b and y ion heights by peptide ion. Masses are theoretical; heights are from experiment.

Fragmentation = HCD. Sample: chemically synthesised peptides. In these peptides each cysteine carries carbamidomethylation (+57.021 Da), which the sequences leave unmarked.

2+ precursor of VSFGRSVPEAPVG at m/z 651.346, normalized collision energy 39
175.1077 15 y2
187.1077 7 b2
272.1605 100 y3
343.1976 11 y4
367.2032 1 b7(2+)
391.1976 1 b4
415.7296 3 b8(2+)
480.2509 2 b9(2+)
515.7695 2 b10(2+)
547.2987 14 b5
569.2930 4 y6
634.3307 18 b6
733.3992 24 b7
830.4519 3 b8
959.4945 80 b9
968.5160 1 y10
1030.5316 39 b10
1115.5844 2 y11
1202.6165 2 y12

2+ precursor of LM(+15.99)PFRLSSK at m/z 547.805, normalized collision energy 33
147.1128 91 y1
234.1448 100 y2
321.1768 85 y3
331.1782 18 b5(2+)
387.7202 6 b6(2+)
431.2362 6 b7(2+)
434.2609 15 y4
661.3490 56 b5
774.4331 68 b6
861.4651 62 b7
948.4971 41 b8

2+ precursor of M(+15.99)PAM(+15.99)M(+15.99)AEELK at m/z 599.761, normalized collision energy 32
147.1128 81 y1
245.0954 47 b2
260.1969 100 y2
316.1326 34 b3
368.6809 1 y6(2+)
389.2395 24 y3
442.1986 7 y7(2+)
463.1680 11 b4
477.7172 8 y8(2+)
518.2820 21 y4
526.2436 97 y9(2+)
589.3192 54 y5
610.2034 6 b5
681.2405 4 b6
736.3546 37 y6
810.2831 8 b7
883.3900 54 y7
939.3257 17 b8
954.4271 33 y8
1051.4799 20 y9

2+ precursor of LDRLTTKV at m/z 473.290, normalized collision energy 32
118.0863 21 y1
229.1183 4 b2
246.1812 25 y2
300.1792 2 b5(2+)
347.2289 5 y3
359.2345 9 y6(2+)
385.2194 21 b3
414.7505 18 b7(2+)
416.7480 2 y7(2+)
448.2766 3 y4
498.3035 11 b4
599.3511 44 b5
700.3988 100 b6
828.4938 38 b7
832.4887 9 y7

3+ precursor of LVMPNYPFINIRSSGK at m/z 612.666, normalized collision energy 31
147.1128 1 y1
204.1343 1 y2
213.1598 67 b2
344.2002 3 b3
378.1983 1 y4
511.2931 2 y9(2+)
534.2994 3 y5
559.8195 41 y10(2+)
641.3511 24 y11(2+)
647.3835 3 y6
698.3726 14 y12(2+)
746.8990 100 y13(2+)
761.4265 11 y7
812.4193 36 y14(2+)
861.9534 2 y15(2+)
874.5105 6 y8
1021.5789 6 y9
1118.6317 49 y10
1281.6949 7 y11
1395.7379 2 y12

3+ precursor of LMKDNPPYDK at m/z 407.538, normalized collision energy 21
147.1128 6 y1
245.1318 4 b2
262.1397 5 y2
301.6520 1 b5(2+)
310.1579 37 y5(2+)
350.1783 3 b6(2+)
398.7047 4 b7(2+)
425.2031 8 y3
480.2364 7 b8(2+)
488.2537 3 b4
488.7404 41 y8(2+)
522.2559 51 y4
554.2606 100 y9(2+)
602.2966 30 b5
619.3086 19 y5
733.3515 4 y6
848.3785 8 y7